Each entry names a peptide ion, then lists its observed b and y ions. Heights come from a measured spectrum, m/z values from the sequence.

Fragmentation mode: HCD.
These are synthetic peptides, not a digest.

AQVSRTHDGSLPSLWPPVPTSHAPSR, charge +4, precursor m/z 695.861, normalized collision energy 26
175.119 10 y1
200.103 50 b2
327.670 10 y6²⁺
359.204 30 y3
382.540 30 y11³⁺
426.720 220 y8²⁺
430.241 30 y4
448.223 30 b8²⁺
476.254 10 y9²⁺
476.733 30 b9²⁺
520.249 120 b10²⁺
524.780 40 y10²⁺
543.623 60 y15³⁺
545.946 20 b15³⁺
567.300 30 y5
573.307 999 y11²⁺
576.791 160 b11²⁺
578.297 20 b16³⁺
581.318 20 y16³⁺
625.318 20 b12²⁺
654.332 30 y6
666.346 70 y12²⁺
668.834 140 b13²⁺
725.376 250 b14²⁺
755.379 30 y7
780.411 20 b7
814.931 100 y15²⁺
818.416 210 b15²⁺
852.432 310 y8
866.942 10 b16²⁺
895.438 20 b8
951.501 30 y9
965.003 20 b18²⁺
1039.492 20 b10
1048.553 140 y10
1145.606 140 y11
1152.576 100 b11
1449.745 10 b14
1635.824 10 b15

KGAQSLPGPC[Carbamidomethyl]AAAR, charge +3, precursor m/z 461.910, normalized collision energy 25
175.119 20 y1
246.156 20 y2
293.171 20 b6²⁺
317.193 70 y3
323.160 500 y6²⁺
351.671 20 y7²⁺
370.208 10 b8²⁺
385.219 30 b4
388.230 170 y4
400.198 999 y8²⁺
418.735 20 b9²⁺
456.740 10 y9²⁺
472.251 220 b5
548.261 180 y5
585.336 500 b6
645.314 210 y6
702.335 210 y7
739.410 250 b8
799.388 340 y8

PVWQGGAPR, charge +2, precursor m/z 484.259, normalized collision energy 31
175.119 20 y1
197.128 310 b2
272.172 40 y2
343.209 10 y3
383.208 60 b3
386.198 30 y7²⁺
400.230 60 y4
457.252 460 y5
511.266 30 b4
568.288 130 b5
585.310 370 y6
771.390 999 y7
870.458 190 y8

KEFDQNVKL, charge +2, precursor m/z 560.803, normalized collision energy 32
132.102 83 y1
258.145 125 b2
260.197 999 y2
359.265 83 y3
381.674 83 b6²⁺
405.213 167 b3
473.308 83 y4
520.240 333 b4
601.367 208 y5
648.299 291 b5
716.394 208 y6
762.342 583 b6
861.410 957 b7
863.462 666 y7
992.505 666 y8

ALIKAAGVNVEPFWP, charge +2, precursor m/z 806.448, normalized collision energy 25
116.071 210 y1
185.128 30 b2
298.213 30 b3
302.150 450 y2
419.761 30 b9²⁺
426.307 10 b4
449.218 20 y3
469.295 50 b10²⁺
497.345 60 b5
533.816 150 b11²⁺
546.271 450 y4
568.382 130 b6
582.343 140 b12²⁺
625.403 30 b7
655.877 130 b13²⁺
675.314 60 y5
724.472 320 b8
748.917 440 b14²⁺
838.515 100 b9
888.425 20 y7
937.583 160 b10
1066.625 999 b11
1310.747 569 b13
1496.826 70 b14

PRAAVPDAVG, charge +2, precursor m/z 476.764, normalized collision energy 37
175.108 100 y2
254.161 30 b2
296.682 20 b6²⁺
354.195 40 b7²⁺
389.714 20 b8²⁺
396.235 60 b4
495.304 340 b5
707.383 999 b7
778.421 500 b8

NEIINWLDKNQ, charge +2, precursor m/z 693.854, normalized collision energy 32
147.076 170 y1
244.093 999 b2
261.119 120 y2
357.177 569 b3
389.214 160 y3
470.261 70 b4
504.241 230 y4
617.325 160 y5
770.383 60 b6
803.405 150 y6
917.448 180 y7
1030.532 180 y8
1143.616 60 y9

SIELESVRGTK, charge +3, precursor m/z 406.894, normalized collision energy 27
147.113 155 y1
201.123 285 b2
305.182 36 y3
324.195 71 y6²⁺
330.166 36 b3
388.717 178 y7²⁺
445.259 333 y8²⁺
461.283 119 y4
509.780 999 y9²⁺
560.352 59 y5
566.322 36 y10²⁺
647.383 309 y6
776.426 428 y7
889.510 36 y8

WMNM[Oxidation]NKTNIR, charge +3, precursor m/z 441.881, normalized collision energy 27
175.119 150 y1
288.203 50 y2
316.198 20 y5²⁺
318.127 20 b2
373.219 20 y6²⁺
402.246 140 y3
446.737 110 y7²⁺
503.294 380 y4
503.759 539 y8²⁺
569.279 999 y9²⁺
631.389 60 y5
745.432 120 y6
892.467 20 y7
1006.510 10 y8

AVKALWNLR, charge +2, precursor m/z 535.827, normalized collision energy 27
171.113 80 b2
175.119 60 y1
288.203 20 y2
299.208 50 b3
370.245 170 b4
402.246 70 y3
450.774 999 y7²⁺
483.329 80 b5
500.309 110 y8²⁺
588.325 350 y4
669.408 20 b6
701.409 380 y5
772.446 799 y6
900.541 340 y7

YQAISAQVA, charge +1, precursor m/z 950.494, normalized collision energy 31
292.129 679 b2
317.182 50 y3
363.166 999 b3
476.250 120 b4
563.282 50 b5
634.320 70 b6
762.378 70 b7
861.446 40 b8

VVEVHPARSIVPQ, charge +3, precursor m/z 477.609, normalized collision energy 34
147.076 220 y1
199.144 160 b2
244.129 999 y2
328.187 100 b3
343.198 30 y3
427.255 20 b4
444.756 20 b8²⁺
488.272 120 b9²⁺
502.785 80 y9²⁺
544.814 150 b10²⁺
564.314 30 b5
594.348 50 b11²⁺
616.841 10 y11²⁺
666.375 20 y12²⁺
770.452 20 y7
867.505 400 y8
975.537 20 b9
1004.564 40 y9
1088.621 120 b10

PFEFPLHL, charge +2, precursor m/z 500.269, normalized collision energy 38
132.102 30 y1
245.128 320 b2
269.161 999 y2
374.171 310 b3
382.245 70 y3
479.298 350 y4
521.239 150 b4
618.292 80 b5
626.366 110 y5
731.376 30 b6
755.409 40 y6
902.477 90 y7

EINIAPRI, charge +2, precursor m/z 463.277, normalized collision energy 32
132.102 20 y1
243.134 90 b2
288.203 20 y2
357.177 90 b3
385.256 410 y3
456.293 999 y4
569.377 290 y5
683.420 889 y6